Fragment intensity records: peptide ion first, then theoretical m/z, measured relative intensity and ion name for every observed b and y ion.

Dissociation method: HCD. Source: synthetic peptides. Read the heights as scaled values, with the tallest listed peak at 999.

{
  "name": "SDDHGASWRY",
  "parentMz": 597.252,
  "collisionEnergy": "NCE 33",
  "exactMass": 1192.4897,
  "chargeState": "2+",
  "mz_array": [182.081, 203.066, 292.109, 318.093, 338.182, 438.709, 455.152, 496.223, 506.715, 512.174, 524.262, 553.736, 583.211, 611.294, 670.243, 682.331, 739.352, 876.411, 991.438],
  "intensity_array": [40, 110, 10, 40, 60, 679, 180, 270, 190, 130, 60, 90, 70, 210, 40, 220, 999, 90, 30],
  "ann": ["y1", "b2", "b6²⁺", "b3", "y2", "y7²⁺", "b4", "y8²⁺", "b9²⁺", "b5", "y3", "y9²⁺", "b6", "y4", "b7", "y5", "y6", "y7", "y8"]
}

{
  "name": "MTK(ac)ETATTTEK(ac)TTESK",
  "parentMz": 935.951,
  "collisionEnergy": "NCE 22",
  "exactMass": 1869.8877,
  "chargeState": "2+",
  "mz_array": [234.145, 363.187, 403.201, 464.235, 532.244, 565.283, 633.291, 704.328, 735.388, 805.376, 819.907, 864.431, 870.431, 906.424, 965.479, 1007.471, 1066.526, 1167.574, 1238.611, 1306.620, 1339.659, 1468.701],
  "intensity_array": [260, 60, 300, 240, 599, 380, 260, 330, 230, 210, 899, 230, 200, 180, 539, 80, 699, 999, 639, 100, 729, 500],
  "ann": ["y2", "y3", "b3", "y4", "b4", "y5", "b5", "b6", "y6", "b7", "y14²⁺", "y7", "y15²⁺", "b8", "y8", "b9", "y9", "y10", "y11", "b11", "y12", "y13"]
}

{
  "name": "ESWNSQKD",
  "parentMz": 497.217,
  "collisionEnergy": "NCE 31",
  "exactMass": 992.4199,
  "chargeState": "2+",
  "mz_array": [134.045, 217.082, 262.140, 389.180, 390.198, 477.230, 591.273, 777.353, 864.385],
  "intensity_array": [280, 170, 759, 160, 130, 919, 999, 549, 160],
  "ann": ["y1", "b2", "y2", "y6²⁺", "y3", "y4", "y5", "y6", "y7"]
}

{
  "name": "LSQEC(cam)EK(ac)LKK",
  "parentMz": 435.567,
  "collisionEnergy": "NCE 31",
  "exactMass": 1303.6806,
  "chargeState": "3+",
  "mz_array": [147.113, 201.123, 275.208, 388.292, 424.239, 488.760, 552.790, 558.397, 596.306, 687.440, 847.471, 976.513],
  "intensity_array": [380, 140, 270, 160, 190, 140, 100, 240, 999, 180, 519, 749],
  "ann": ["y1", "b2", "y2", "y3", "y6²⁺", "y7²⁺", "y8²⁺", "y4", "y9²⁺", "y5", "y6", "y7"]
}

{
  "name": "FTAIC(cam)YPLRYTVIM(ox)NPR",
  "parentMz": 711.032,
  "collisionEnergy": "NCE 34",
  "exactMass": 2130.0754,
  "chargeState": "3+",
  "mz_array": [175.119, 249.123, 272.172, 320.160, 386.215, 533.250, 646.334, 688.379, 745.403, 769.911, 846.450, 849.926, 906.468, 941.987, 992.511, 1009.514, 1122.576],
  "intensity_array": [180, 229, 147, 131, 82, 33, 49, 459, 33, 410, 131, 999, 540, 704, 229, 49, 33],
  "ann": ["y1", "b2", "y2", "b3", "y3", "y4", "y5", "y11²⁺", "y6", "y12²⁺", "y7", "y13²⁺", "y14²⁺", "y15²⁺", "y16²⁺", "y8", "b9"]
}

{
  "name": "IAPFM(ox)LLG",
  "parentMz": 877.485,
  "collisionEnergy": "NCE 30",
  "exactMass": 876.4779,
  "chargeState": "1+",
  "mz_array": [185.128, 189.123, 282.181, 302.207, 429.250, 449.243, 576.285, 596.311, 689.369, 693.364, 764.401, 802.453],
  "intensity_array": [51, 26, 90, 26, 64, 230, 500, 38, 577, 999, 115, 128],
  "ann": ["b2", "y2", "b3", "y3", "b4", "y4", "b5", "y5", "b6", "y6", "y7", "b7"]
}

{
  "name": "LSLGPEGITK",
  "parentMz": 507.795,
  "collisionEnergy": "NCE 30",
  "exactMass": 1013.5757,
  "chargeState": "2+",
  "mz_array": [147.113, 201.123, 248.160, 322.684, 351.195, 361.245, 371.229, 407.737, 418.266, 451.253, 547.309, 644.361, 701.383, 814.467, 901.499],
  "intensity_array": [50, 350, 60, 230, 50, 20, 30, 170, 90, 20, 20, 370, 999, 500, 430],
  "ann": ["y1", "b2", "y2", "y6²⁺", "y7²⁺", "y3", "b4", "y8²⁺", "y4", "y9²⁺", "y5", "y6", "y7", "y8", "y9"]
}

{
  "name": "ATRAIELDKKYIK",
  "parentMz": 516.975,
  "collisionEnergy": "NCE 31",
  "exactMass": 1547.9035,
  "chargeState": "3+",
  "mz_array": [147.113, 260.197, 321.682, 340.229, 397.742, 423.260, 454.284, 513.314, 551.355, 563.833, 642.357, 645.364, 679.450, 701.906, 755.441, 794.477, 870.468, 907.561, 998.563],
  "intensity_array": [538, 77, 77, 615, 154, 230, 461, 307, 307, 384, 999, 615, 154, 922, 154, 230, 615, 77, 77],
  "ann": ["y1", "y2", "b6²⁺", "y5²⁺", "y6²⁺", "y3", "y7²⁺", "b5", "y4", "b10²⁺", "b6", "b11²⁺", "y5", "b12²⁺", "b7", "y6", "b8", "y7", "b9"]
}

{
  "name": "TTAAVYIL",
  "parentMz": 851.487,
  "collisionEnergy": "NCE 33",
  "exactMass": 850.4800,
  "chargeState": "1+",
  "mz_array": [203.103, 274.140, 345.177, 444.245, 607.309],
  "intensity_array": [170, 390, 999, 529, 130],
  "ann": ["b2", "b3", "b4", "b5", "b6"]
}

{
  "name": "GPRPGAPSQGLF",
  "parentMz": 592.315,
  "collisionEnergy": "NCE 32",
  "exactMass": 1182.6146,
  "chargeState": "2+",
  "mz_array": [155.081, 166.086, 268.651, 279.170, 311.183, 317.177, 336.192, 360.693, 408.235, 424.722, 453.233, 465.257, 509.775, 536.294],
  "intensity_array": [130, 639, 30, 150, 300, 160, 10, 80, 20, 80, 430, 70, 30, 999],
  "ann": ["b2", "y1", "b6²⁺", "y2", "b3", "b7²⁺", "y3", "b8²⁺", "b4", "b9²⁺", "b10²⁺", "b5", "b11²⁺", "b6"]
}

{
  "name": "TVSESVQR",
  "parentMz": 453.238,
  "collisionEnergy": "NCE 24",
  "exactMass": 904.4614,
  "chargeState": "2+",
  "mz_array": [175.119, 201.123, 288.155, 303.178, 353.180, 402.246, 489.278, 618.321, 705.353, 804.421],
  "intensity_array": [20, 280, 20, 10, 20, 20, 90, 50, 999, 10],
  "ann": ["y1", "b2", "b3", "y2", "y6²⁺", "y3", "y4", "y5", "y6", "y7"]
}

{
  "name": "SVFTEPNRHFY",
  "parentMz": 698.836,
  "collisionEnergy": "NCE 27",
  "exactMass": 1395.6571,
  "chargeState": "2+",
  "mz_array": [182.081, 187.108, 329.150, 334.176, 417.206, 435.224, 466.208, 481.728, 532.251, 534.765, 564.266, 605.786, 608.299, 622.310, 655.320, 736.353, 833.405, 931.463, 962.448, 1063.496, 1068.522, 1210.564],
  "intensity_array": [40, 280, 140, 120, 170, 80, 40, 40, 140, 230, 30, 579, 220, 20, 50, 40, 999, 90, 240, 380, 220, 340],
  "ann": ["y1", "b2", "y2", "b3", "y6²⁺", "b4", "y3", "y7²⁺", "y8²⁺", "b9²⁺", "b5", "y9²⁺", "b10²⁺", "y4", "y10²⁺", "y5", "y6", "b8", "y7", "y8", "b9", "y9"]
}

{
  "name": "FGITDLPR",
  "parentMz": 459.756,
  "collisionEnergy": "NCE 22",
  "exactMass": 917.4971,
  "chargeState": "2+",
  "mz_array": [205.097, 272.172, 301.169, 318.181, 357.711, 385.256, 419.229, 500.283, 534.256, 601.330, 647.340, 714.414, 771.436],
  "intensity_array": [240, 100, 10, 170, 190, 140, 70, 290, 40, 999, 10, 180, 290],
  "ann": ["b2", "y2", "y5²⁺", "b3", "y6²⁺", "y3", "b4", "y4", "b5", "y5", "b6", "y6", "y7"]
}